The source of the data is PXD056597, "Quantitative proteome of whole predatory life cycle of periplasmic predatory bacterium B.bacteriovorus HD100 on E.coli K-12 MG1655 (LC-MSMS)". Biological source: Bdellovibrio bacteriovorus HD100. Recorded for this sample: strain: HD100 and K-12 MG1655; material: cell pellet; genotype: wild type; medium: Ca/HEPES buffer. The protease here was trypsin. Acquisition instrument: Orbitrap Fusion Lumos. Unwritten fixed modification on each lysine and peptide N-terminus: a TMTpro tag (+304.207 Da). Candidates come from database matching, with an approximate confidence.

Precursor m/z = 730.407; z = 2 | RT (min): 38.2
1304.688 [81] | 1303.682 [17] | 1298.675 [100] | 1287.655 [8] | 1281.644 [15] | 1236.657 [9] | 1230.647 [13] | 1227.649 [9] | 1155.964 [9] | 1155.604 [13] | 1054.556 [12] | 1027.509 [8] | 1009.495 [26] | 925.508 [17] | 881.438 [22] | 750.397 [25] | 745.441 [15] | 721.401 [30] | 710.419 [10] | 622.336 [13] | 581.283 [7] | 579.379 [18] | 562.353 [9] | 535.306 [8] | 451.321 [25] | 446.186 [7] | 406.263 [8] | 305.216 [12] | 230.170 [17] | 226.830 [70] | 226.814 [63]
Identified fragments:
305.216  whole tag
406.263  b1
451.321  y1
535.306  b2
562.353  y2-NH3
579.379  y2
622.336  b3
710.419  y3
721.401  precursor-H2O++
750.397  b4
881.438  b5
925.508  y5
1009.495  b6
1054.556  y6
Peptide call: TESQMQK (confident, 99%)
Modified residues: only the fixed ones
Calculated mass: 1458.7998 Da
Bond coverage: 6 of 6
From protein: Uncharacterized protein (Bd0173, Q6MRB7)
Precursor neutral mass: 1458.799 Da
Order not shown by the fragments: none